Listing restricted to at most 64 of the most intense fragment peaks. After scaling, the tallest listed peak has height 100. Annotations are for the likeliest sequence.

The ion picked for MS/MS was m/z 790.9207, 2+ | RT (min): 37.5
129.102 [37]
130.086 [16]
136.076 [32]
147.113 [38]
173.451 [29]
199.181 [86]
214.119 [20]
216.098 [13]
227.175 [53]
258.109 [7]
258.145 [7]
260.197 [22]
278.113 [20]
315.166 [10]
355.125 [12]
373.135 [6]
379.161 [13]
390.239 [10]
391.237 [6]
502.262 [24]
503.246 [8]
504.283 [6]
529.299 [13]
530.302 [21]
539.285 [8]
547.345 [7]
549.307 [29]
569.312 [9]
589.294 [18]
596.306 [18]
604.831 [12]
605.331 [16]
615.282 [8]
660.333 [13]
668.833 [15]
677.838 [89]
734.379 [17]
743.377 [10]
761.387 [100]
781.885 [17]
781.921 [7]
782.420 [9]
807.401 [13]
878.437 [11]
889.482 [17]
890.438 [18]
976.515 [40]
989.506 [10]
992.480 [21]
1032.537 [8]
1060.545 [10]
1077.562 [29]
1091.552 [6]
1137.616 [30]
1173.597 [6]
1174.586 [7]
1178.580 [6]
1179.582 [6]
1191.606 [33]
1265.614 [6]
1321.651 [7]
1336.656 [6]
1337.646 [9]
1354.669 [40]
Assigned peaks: 129.102 y1-H2O | 130.086 y1-NH3 | 136.076 immonium Y | 147.113 y1 | 199.181 a2 | 216.098 internal-NT | 227.175 b2 | 260.197 y2 | 278.113 internal-YN | 379.161 internal-YNT | 390.239 b3 | 391.237 y3 | 504.283 b4 | 539.285 y10 2+ | 549.307 y5 | 596.306 y11 2+ | 605.331 b5 | 615.282 internal-PDGTML | 668.833 y12-H2O 2+ | 677.838 y12 2+ | 734.379 y13 2+ | 743.377 y7-H2O | 761.387 y7 | 781.921 prec-H2O 2+ | 782.420 prec-H2O 2+ M+1 | 889.482 y8 | 976.515 y9 | 1032.537 b9 | 1060.545 y10-NH3 | 1077.562 y10 | 1174.586 y11-NH3 | 1191.606 y11 | 1321.651 b12 | 1336.656 y12-H2O | 1337.646 y12-NH3 | 1354.669 y12
Rank 1: LIYNTSKPDGTMLK (confidence 0.99)
Monoisotopic mass: 1579.8280 Da | Error: -0.7 ppm | Bond coverage: 11 of 13 | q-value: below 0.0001 | Protein's organism: Sulfurospirillum multivorans
Looks chimeric with: VNTSSVNAFASPNSGK/2 at m/z 790.39, with 214.119 b2 | 315.166 b3 | 502.262 y5 | 589.294 y6 | 660.333 y7 | 807.401 y8 | 878.437 y9 | 992.480 y10 | 1091.552 y11 | 1178.580 y12 | 1265.614 y13

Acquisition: Species listed for the study: Sulfurospirillum multivorans and Sulfurospirillum cavolei NBRC 109482. Cells lysed by bead mill; crude extract run briefly into SDS gel, band excised, reduced, alkylated, trypsin digested, ZipTip desalted; nano-LC C18 90 min gradient, Orbitrap Fusion DDA with HCD. Sample conditions: material: cells; extract: crude extract, short SDS gel cleanup. Protein cleavage by trypsin. Instrument: Orbitrap Fusion; fragmentation: HCD.